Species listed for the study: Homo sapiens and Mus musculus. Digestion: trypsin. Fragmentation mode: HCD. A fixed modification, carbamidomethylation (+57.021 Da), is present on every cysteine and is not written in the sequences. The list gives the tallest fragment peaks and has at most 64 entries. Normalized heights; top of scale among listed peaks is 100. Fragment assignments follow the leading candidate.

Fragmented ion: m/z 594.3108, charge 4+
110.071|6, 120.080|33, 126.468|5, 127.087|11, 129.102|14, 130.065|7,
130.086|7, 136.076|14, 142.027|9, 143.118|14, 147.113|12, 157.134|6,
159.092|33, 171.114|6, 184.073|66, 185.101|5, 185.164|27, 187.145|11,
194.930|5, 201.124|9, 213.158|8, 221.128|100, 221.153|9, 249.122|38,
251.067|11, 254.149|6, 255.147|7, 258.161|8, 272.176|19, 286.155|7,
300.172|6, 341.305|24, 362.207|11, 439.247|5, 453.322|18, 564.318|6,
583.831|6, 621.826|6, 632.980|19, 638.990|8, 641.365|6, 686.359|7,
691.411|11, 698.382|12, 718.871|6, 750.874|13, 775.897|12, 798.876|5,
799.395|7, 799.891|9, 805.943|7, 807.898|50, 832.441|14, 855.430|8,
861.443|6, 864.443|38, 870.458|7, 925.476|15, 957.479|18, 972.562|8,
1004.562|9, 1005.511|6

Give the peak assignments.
[(221.128, "a2"), (807.898, "y13^2"), (249.122, "b2"), (864.443, "y14^2"), (120.080, "immonium F"), (159.092, "immonium W"), (185.164, "int. LV-CO"), (272.176, "int. WI-CO"), (957.479, "y15^2"), (925.476, "y15-CH4SO^2"), (129.102, "y1-H2O"), (832.441, "y14-CH4SO^2"), (750.874, "y12^2"), (775.897, "y13-CH4SO^2"), (147.113, "y1"), (362.207, "b3"), (799.891, "y13-NH3^2 M+1"), (201.124, "int. IS"), (213.158, "int. LV"), (258.161, "int. VW-CO"), (855.430, "y14-H2O^2"), (972.562, "y8-H2O"), (130.086, "y1-NH3"), (799.395, "y13-NH3^2"), (286.155, "int. VW"), (686.359, "y11^2"), (110.071, "immonium H"), (621.826, "y10^2"), (300.172, "int. WI"), (564.318, "y9^2"), (439.247, "y7^2")]

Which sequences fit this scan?
TFLVWINEEDHLRVISM[+15.9949]QK 99%

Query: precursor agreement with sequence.
theoretical_mz=594.3111; error=-0.4 ppm.